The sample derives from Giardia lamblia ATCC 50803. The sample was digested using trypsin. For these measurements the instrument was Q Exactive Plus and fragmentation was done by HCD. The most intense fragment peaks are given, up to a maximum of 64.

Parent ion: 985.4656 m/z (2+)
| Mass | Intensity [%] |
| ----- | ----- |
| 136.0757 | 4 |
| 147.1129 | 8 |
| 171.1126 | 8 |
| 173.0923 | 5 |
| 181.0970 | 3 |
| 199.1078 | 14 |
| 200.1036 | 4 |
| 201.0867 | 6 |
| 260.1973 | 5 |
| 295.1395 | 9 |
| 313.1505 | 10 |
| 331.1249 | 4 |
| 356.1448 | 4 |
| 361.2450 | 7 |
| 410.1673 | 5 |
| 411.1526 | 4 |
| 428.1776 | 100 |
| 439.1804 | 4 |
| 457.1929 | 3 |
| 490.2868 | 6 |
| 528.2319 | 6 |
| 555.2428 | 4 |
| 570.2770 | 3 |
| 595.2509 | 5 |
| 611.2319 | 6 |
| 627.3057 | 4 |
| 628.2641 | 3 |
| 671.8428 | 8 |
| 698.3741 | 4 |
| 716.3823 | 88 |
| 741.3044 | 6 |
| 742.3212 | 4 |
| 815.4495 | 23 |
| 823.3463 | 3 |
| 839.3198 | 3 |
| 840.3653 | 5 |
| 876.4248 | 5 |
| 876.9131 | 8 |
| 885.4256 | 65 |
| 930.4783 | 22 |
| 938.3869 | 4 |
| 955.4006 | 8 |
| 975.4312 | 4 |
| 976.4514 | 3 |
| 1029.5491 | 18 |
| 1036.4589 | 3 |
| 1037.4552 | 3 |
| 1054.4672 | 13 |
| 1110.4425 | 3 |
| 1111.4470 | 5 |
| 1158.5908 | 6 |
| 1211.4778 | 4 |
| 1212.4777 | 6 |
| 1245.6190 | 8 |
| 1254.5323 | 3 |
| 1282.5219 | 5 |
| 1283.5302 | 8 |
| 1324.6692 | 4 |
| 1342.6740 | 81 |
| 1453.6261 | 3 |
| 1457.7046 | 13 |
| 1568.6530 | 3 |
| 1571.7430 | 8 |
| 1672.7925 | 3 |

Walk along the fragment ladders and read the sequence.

Precursor at m/z 985.4656 and 2+, hence neutral mass 1968.917 Da.

y ladder, starting at 19.018 for water plus a proton, read from the C-terminus:
y1 147.1129: +128.0951 = K
y2 260.1973: +113.0844 = L/I
y3 361.2450: +101.0477 = T
y4 490.2868: +129.0418 = E
y6 716.3823: +226.0955 = a gap consistent with E + P
y7 815.4495: +99.0672 = V
y8 930.4783: +115.0288 = D
y9 1029.5491: +99.0708 = V
y10 1158.5908: +129.0417 = E
y11 1245.6190: +87.0282 = S
y12 1342.6740: +97.0550 = P
y13 1457.7046: +115.0306 = D
y14 1571.7430: +114.0384 = N
y15 1672.7925: +101.0495 = T
The gap from the last y ion to the whole peptide (MH+) is 297.13, which corresponds to an unresolved gap

Take a proton (1.007) as the start and read the b series from the N-terminus:
b2 201.0867: +200.0794 = a gap consistent with A + E
b? 628.2641: +427.1774 = an unresolved gap

b 201.0867 plus y 1672.7925 differs from the neutral mass plus two protons by 97.05 = P

Putting the steps together: (200.0794 Da)PTNDPSEVDV(226.0955 Da)ETLK. This is not a full sequence. Read L as L or I.

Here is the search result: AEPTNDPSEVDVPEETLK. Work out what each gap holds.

200.0794 = AE (calculated 200.080)
226.0955 = PE (calculated 226.095)
Calculated mass 1968.916 Da; observed 1968.917 Da.

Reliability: very strong
Peak assignments: 147.11: y1 +K, 260.20: y2 +L, 361.25: y3 +T, 490.29: y4 +E, 716.38: y6 +PE, 815.45: y7 +V, 930.48: y8 +D, 1029.55: y9 +V, 1158.59: y10 +E, 1245.62: y11 +S, 1342.67: y12 +P, 671.84: y12^2, 1457.70: y13 +D, 1571.74: y14 +N, 1672.79: y15 +T, 885.43: y16^2 +P, 201.09: b2 +AE, 628.26: b6, 698.37: y6-H2O, 1324.67: y12-H2O, 876.42: y16-H2O^2, 876.91: y16-NH3^2, 611.23: b6-NH3, 173.09: a2, 976.45: p-H2O^2, 171.11: int(PT-CO), 181.10: int(PT-H2O), 199.11: int(PT), 295.14: int(PTN-H2O), 313.15: int(PTN), 331.12: int(TND), 356.14: int(PEE), 428.18: int(PTND), 457.19: int(PEET), 528.23: int(PSEVD), 570.28: int(PEETL)